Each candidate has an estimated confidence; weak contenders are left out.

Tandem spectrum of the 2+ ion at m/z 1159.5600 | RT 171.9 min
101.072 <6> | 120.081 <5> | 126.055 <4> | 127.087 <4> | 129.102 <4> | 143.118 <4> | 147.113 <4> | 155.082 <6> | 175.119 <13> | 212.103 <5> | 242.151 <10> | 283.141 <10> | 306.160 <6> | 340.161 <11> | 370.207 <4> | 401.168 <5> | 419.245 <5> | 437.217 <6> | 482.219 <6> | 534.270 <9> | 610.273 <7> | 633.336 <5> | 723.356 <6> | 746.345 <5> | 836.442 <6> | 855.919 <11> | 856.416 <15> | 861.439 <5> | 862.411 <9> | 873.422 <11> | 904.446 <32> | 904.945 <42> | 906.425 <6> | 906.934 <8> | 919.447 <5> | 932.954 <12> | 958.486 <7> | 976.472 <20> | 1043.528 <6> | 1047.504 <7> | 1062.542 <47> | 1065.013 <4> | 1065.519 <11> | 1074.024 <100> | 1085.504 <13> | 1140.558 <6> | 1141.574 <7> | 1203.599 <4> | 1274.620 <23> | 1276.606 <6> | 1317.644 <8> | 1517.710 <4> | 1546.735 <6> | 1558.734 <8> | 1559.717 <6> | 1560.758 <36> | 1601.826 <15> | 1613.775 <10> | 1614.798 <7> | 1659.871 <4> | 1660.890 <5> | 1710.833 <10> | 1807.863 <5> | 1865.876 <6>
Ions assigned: 101.072 immonium Q | 120.081 immonium F | 127.087 internal PG-CO | 143.118 a2 | 155.082 internal PG | 175.119 y1 | 212.103 internal PGG | 242.151 internal LQ | 283.141 internal PGQ | 340.161 internal PGQG | 437.217 internal PGQGP | 482.219 y3 | 534.270 internal PGQGPP | 610.273 y4 | 723.356 y5 | 836.442 y6 | 855.919 y15²⁺ | 856.416 y15²⁺ M+1 | 904.446 y16²⁺ | 904.945 y16²⁺ M+1 | 932.954 y17²⁺ | 1043.528 b12 | 1062.542 y8 | 1065.013 y20-H2O²⁺ | 1065.519 y20-NH3²⁺ | 1074.024 y20²⁺ | 1274.620 y10 | 1613.775 y14 | 1710.833 y15
Hits:
1) AVPGQGPPPGGQPDPELLQFC[Carbamidomethyl]R with an M+1 precursor: 90%
Chemical formula: C102H157N29O31S
Matched intensity: 62%
Protein match: Chondroitin sulfate proteoglycan 4 (CSPG4, Q6UVK1)
Location: 2288-2309
Organism: Homo sapiens
Neutral mass: 2317.105 Da (M+1 peak)

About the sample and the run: Organism(s): Homo sapiens. Recorded for this sample: material: cells; extract: HLA class I bound peptides (immunoprecipitation); fraction: SCX fraction 1. Precursor fragmentation: HCD.